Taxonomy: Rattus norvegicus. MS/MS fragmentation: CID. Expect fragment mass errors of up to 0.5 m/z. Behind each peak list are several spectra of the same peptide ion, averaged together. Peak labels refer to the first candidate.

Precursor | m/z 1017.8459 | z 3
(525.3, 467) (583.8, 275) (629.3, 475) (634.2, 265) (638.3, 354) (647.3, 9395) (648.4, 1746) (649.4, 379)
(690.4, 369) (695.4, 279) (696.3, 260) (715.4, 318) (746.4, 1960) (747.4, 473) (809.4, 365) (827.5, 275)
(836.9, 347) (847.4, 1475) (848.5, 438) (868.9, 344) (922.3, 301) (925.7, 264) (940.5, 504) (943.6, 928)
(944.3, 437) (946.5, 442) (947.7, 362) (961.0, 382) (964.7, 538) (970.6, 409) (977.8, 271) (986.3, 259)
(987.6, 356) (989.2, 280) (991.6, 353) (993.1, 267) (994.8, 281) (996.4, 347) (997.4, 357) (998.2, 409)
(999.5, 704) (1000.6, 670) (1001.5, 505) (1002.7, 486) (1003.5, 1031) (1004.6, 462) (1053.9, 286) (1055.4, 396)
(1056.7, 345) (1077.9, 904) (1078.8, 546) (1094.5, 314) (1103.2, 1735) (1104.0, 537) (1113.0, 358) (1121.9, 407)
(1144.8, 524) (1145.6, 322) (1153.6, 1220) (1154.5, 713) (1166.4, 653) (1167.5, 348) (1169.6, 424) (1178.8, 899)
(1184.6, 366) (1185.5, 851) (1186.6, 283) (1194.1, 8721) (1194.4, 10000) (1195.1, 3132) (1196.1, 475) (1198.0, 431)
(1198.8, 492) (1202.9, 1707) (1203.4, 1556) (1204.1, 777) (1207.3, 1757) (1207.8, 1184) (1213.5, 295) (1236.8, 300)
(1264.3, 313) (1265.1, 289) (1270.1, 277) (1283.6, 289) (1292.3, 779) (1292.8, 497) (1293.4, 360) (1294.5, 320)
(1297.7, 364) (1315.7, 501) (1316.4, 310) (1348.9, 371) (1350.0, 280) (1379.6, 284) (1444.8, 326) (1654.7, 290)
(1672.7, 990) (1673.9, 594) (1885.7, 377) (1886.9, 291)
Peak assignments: 1194.4 b22-H2O++, 647.3 y6+, 746.4 y7+, 648.4 y6+ M+1, 1103.2 b20++, 1202.9 b22++, 847.4 y8+, 1153.6 b21++, 1003.5 y10+, 1672.7 b15+, 943.6 b17++, 940.5 b9+, 1315.7 b12+, 629.3 y6-H2O+, 747.4 y7+ M+1, 1004.6 y10+ M+1, 946.5 y9+, 848.5 y8+ M+1, 1169.6 y21++, 1184.6 b11-H2O+, 1297.7 b12-H2O+, 836.9 b15++, 1056.7 y19++, 868.9 y16++, 1444.8 b13+, 1379.6 y13+, 827.5 b8+
First choice: EVEGVLSILDFLEEVNVYGVTVPGC(+57.02)EGK - 0.99
Molecular formula: C136H215N31O46S
Calculated mass: 3050.5158 Da
Backbone bonds with an ion: 12 of 27
Order not shown by the fragments: E1-S7, D10-L12, E14-V15, N16-V17, P23-K28